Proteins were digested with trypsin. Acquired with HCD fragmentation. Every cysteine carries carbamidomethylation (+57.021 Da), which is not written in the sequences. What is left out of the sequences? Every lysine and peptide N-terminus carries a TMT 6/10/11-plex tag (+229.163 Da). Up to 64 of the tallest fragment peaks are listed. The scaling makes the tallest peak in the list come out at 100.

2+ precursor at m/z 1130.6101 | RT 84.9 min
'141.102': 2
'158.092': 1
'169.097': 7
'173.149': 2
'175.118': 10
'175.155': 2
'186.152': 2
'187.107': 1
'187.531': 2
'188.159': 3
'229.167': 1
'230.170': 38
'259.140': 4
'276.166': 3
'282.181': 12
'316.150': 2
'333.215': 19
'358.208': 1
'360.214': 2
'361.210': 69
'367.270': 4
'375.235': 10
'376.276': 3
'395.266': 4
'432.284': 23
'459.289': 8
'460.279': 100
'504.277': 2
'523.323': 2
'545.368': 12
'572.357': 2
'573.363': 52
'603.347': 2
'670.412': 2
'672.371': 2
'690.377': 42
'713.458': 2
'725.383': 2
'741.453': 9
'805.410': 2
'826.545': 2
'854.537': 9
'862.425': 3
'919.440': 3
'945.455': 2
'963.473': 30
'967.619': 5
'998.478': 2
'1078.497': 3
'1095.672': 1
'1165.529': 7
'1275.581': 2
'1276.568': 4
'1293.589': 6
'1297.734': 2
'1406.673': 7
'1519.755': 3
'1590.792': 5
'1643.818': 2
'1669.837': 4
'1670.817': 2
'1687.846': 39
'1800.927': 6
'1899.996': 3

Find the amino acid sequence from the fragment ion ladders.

From precursor m/z 1130.6101 and charge 2+, the neutral mass comes to 2259.206 Da.

For the y series, read from the C-terminus and start from water plus a proton (19.018):
y1 175.118: +156.100 = R
y2 276.166: +101.048 = T
y3 375.235: +99.069 = V
y4 504.277: +129.042 = E
y5 603.347: +99.070 = V
y6 690.377: +87.030 = S
y7 805.410: +115.033 = D
y8 862.425: +57.015 = G
y9 963.473: +101.048 = T
y10 1078.497: +115.024 = D
y11 1165.529: +87.032 = S
y12 1293.589: +128.060 = Q
y13 1406.673: +113.084 = L/I
y14 1519.755: +113.082 = L/I
y15 1590.792: +71.037 = A
y16 1687.846: +97.054 = P
y17 1800.927: +113.081 = L/I
y18 1899.996: +99.069 = V
Remaining mass between the last y ion and MH+: 360.22 = M with the terminal +229.16

b fragments, read from the N-terminus, starting with one proton (1.007):
b1 361.210: +360.203 = M with the terminal +229.16
b2 460.279: +99.069 = V
b3 573.363: +113.084 = L/I
b4 670.412: +97.049 = P
b5 741.453: +71.041 = A
b6 854.537: +113.084 = L/I
b7 967.619: +113.082 = L/I
b8 1095.672: +128.053 = Q
b10 1297.734: +202.062 = a gap, perhaps A + M, or D + S

The matched peptide is MVIPALIQSDTGDSVEVTR, calculated mass 2259.198 Da. Note that the steps do not separate L from I.

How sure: confident, 99%
Assigned peaks: internal PA-CO = 141.10 | y1-NH3 = 158.09 | internal PA = 169.10 | y1 = 175.12 | internal SV = 187.11 | whole tag = 230.17 | y2-NH3 = 259.14 | y2 = 276.17 | internal IPA = 282.18 | internal SVE = 316.15 | a1 = 333.22 | y3-NH3 = 358.21 | b1 = 361.21 | y3 = 375.24 | internal IPAL = 395.27 | a2 = 432.28 | b2 = 460.28 | y4 = 504.28 | internal PALIQ = 523.32 | a3 = 545.37 | b3 = 573.36 | y5 = 603.35 | b4 = 670.41 | y6-H2O = 672.37 | y6 = 690.38 | a5 = 713.46 | b5 = 741.45 | y7 = 805.41 | a6 = 826.55 | b6 = 854.54 | y8 = 862.43 | y9-H2O = 945.46 | y9 = 963.47 | b7 = 967.62 | y10 = 1078.50 | b8 = 1095.67 | y11 = 1165.53 | y12-H2O = 1275.58 | y12-NH3 = 1276.57 | y12 = 1293.59 | b10 = 1297.73 | y13 = 1406.67 | y14 = 1519.76 | y15 = 1590.79 | y16-H2O = 1669.84 | y16-NH3 = 1670.82 | y16 = 1687.85 | y17 = 1800.93 | y18 = 1900.00